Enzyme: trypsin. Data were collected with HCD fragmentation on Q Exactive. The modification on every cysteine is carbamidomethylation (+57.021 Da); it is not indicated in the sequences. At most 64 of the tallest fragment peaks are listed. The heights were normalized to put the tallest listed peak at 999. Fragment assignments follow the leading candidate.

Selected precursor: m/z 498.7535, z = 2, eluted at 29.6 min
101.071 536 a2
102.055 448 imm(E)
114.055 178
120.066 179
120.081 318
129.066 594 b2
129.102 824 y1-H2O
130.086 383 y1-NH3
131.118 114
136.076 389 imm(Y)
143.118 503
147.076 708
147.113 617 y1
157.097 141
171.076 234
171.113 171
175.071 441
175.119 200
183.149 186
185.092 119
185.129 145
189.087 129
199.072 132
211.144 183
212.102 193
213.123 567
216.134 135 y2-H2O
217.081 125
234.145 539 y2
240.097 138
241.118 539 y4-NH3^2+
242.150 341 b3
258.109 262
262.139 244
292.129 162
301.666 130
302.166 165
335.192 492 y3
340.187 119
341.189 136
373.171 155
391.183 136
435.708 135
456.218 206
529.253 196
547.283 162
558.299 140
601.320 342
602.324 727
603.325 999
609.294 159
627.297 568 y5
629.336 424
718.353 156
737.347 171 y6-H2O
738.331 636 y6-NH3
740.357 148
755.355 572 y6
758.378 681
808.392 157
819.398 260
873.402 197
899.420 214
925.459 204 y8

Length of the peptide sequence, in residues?
A total of 9 residues.

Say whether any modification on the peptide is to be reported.
No, nothing to report.

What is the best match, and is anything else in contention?
* AGLQEYTSK - 99%

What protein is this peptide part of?
ATP synthase F1 complex delta/epsilon subunit N-terminal domain-containing protein (D9Q98_005613, A0A9D4TN12), residues 168 to 176.